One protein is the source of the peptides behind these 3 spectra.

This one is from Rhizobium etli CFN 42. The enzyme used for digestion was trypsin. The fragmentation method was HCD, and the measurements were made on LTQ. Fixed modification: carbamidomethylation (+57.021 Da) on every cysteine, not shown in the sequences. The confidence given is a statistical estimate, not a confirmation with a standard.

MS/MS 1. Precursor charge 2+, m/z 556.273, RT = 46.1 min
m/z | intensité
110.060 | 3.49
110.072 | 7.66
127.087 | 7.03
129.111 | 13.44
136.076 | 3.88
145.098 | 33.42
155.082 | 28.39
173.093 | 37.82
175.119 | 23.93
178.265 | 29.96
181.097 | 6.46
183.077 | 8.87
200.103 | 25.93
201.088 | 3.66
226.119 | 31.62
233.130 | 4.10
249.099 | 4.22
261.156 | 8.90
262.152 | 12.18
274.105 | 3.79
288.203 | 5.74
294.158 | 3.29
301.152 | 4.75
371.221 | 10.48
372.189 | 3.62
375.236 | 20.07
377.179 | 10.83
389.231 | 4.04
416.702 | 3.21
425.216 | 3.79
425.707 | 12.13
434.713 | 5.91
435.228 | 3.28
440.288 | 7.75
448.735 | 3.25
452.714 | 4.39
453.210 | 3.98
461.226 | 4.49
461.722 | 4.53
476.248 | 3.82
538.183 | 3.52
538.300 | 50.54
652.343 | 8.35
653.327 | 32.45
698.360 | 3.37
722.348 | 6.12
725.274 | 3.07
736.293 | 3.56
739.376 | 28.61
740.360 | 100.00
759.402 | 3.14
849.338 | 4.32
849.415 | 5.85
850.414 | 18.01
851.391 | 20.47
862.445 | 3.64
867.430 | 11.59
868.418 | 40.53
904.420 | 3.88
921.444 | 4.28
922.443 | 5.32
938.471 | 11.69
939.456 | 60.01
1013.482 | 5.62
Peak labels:
136.076	imm. Y
145.098	a2
155.082	b2-H2O
173.093	b2
175.119	y1
200.103	internal AQ
226.119	b3-H2O
288.203	y2
301.152	internal TAQ
372.189	b4
375.236	y3
425.707	y7-H2O²⁺
434.713	y7²⁺
461.226	y8-H2O²⁺
461.722	y8-NH3²⁺
538.300	y4
653.327	y5
722.348	y6-H2O
740.360	y6
850.414	y7-H2O
851.391	y7-NH3
868.418	y7
921.444	y8-H2O
939.456	y8
Assignment: ATAQSN(deam)YSLR (high, 99%)

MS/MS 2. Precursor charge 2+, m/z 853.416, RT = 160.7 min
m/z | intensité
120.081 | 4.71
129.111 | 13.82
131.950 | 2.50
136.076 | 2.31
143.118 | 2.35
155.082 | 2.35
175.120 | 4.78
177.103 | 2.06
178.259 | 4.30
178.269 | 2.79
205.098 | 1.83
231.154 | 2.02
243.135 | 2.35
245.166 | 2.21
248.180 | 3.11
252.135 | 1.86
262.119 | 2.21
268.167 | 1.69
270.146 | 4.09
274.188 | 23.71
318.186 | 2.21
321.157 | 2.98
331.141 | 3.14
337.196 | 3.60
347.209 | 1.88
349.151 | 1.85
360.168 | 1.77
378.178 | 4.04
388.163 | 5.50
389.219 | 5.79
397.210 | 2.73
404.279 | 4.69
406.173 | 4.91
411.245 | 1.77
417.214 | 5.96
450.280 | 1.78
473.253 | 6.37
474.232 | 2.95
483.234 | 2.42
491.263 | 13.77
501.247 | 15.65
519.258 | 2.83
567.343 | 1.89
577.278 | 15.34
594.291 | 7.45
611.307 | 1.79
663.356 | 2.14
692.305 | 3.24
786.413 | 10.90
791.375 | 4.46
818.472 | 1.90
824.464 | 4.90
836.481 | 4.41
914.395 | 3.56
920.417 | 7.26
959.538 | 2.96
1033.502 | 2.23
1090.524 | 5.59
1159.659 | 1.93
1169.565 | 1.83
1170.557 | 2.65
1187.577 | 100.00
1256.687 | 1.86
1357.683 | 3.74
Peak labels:
120.081	imm. F
155.082	internal PG
175.120	y1
177.103	internal GF-CO
205.098	internal GF
243.135	internal IQ(deam)
262.119	internal GFG
268.167	internal GIP
274.188	y2
321.157	a4
331.141	b4-H2O
349.151	b4
378.178	a5
388.163	b5-H2O
389.219	y3
397.210	internal PGIQ(deam)
406.173	b5
491.263	a6
501.247	b6-H2O
519.258	b6
577.278	y5
594.291	y11²⁺
611.307	internal PGIQ(deam)VD
692.305	y6
786.413	b9
791.375	y7
920.417	y8
1033.502	y9
1090.524	y10
1170.557	y11-NH3
1187.577	y11
1357.683	y13
Assignment: GSGFGIPGIQ(deam)VDGMDVR (high, 99%)

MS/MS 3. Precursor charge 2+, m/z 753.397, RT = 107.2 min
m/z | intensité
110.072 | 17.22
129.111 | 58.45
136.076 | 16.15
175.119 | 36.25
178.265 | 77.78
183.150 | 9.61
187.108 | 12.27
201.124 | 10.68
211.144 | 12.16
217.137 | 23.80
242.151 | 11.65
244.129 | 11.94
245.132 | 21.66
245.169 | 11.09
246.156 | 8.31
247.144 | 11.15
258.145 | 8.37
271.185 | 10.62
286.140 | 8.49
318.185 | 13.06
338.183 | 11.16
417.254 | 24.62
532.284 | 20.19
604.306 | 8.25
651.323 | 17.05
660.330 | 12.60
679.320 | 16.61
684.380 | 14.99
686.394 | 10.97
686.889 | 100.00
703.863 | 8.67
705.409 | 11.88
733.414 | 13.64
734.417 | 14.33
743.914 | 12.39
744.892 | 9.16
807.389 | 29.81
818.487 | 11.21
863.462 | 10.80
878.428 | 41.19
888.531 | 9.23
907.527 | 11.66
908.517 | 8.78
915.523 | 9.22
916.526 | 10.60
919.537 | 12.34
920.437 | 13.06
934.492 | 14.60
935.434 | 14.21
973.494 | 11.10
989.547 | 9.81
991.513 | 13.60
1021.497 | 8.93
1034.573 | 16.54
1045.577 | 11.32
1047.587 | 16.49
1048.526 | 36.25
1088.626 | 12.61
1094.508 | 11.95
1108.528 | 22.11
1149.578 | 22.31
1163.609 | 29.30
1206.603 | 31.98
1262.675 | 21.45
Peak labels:
110.072	imm. H
136.076	imm. Y
175.119	y1
187.108	b2
242.151	internal GLA
258.145	internal SLG
338.183	y2
703.863	y13²⁺
807.389	y6
878.428	y7
991.513	y8
1048.526	y9
1149.578	y10
1206.603	y11
Assignment: VSLGTGLAFANHYR (high, 99%)

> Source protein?
Pyruvate dehydrogenase E1 component subunit alpha (pdhA1, Q2K8W7).

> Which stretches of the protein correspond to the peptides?
VSLGTGLAFANHYR (148-161), ATAQSNYSLR (213-222), GSGFGIPGIQVDGMDVR (223-239).

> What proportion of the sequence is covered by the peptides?
41 of 348 amino acid residues (12%).